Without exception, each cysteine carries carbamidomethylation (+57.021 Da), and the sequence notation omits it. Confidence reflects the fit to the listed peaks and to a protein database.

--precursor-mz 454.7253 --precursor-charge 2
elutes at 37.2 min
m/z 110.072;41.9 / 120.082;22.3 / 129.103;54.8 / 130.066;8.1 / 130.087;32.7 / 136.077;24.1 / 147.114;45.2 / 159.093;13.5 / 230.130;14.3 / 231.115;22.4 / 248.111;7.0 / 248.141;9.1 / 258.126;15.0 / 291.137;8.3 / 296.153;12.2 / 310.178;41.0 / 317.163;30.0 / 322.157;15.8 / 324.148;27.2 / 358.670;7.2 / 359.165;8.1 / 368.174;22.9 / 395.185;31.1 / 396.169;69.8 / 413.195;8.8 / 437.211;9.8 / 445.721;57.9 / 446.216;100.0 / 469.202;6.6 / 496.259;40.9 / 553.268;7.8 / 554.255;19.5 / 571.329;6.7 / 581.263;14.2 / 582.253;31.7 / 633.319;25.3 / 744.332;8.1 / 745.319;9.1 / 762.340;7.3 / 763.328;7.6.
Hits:
1. QFHWYK	0.95
Elemental formula: C46H57N11O9; Mass error: +2.2 ppm; Bonds covered: 4 of 5; Taxon: Homo sapiens; Observed mass: 907.436 Da
Labelled peaks:
m/z 110.072;41.9 [imm(H)] / 120.082;22.3 [imm(F)] / 129.103;54.8 [y1-H2O] / 130.066;8.1 [unassigned] / 130.087;32.7 [y1-NH3] / 136.077;24.1 [imm(Y)] / 147.114;45.2 [y1] / 159.093;13.5 [imm(W)] / 230.130;14.3 [unassigned] / 231.115;22.4 [unassigned] / 248.111;7.0 [unassigned] / 248.141;9.1 [a2] / 258.126;15.0 [b2-H2O] / 291.137;8.3 [b4-H2O++] / 296.153;12.2 [int. HW-CO] / 310.178;41.0 [y2] / 317.163;30.0 [y4++] / 322.157;15.8 [unassigned] / 324.148;27.2 [int. HW] / 358.670;7.2 [unassigned] / 359.165;8.1 [unassigned] / 368.174;22.9 [unassigned] / 395.185;31.1 [b3-H2O] / 396.169;69.8 [b3-NH3] / 413.195;8.8 [b3] / 437.211;9.8 [unassigned] / 445.721;57.9 [precursor-H2O++] / 446.216;100.0 [precursor-NH3++] / 469.202;6.6 [unassigned] / 496.259;40.9 [y3] / 553.268;7.8 [unassigned] / 554.255;19.5 [unassigned] / 571.329;6.7 [unassigned] / 581.263;14.2 [b4-H2O] / 582.253;31.7 [b4-NH3] / 633.319;25.3 [y4] / 744.332;8.1 [b5-H2O] / 745.319;9.1 [b5-NH3] / 762.340;7.3 [b5] / 763.328;7.6 [unassigned].

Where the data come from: Biological source: Homo sapiens. Proteolysis was carried out with trypsin. The spectra were recorded with HCD fragmentation.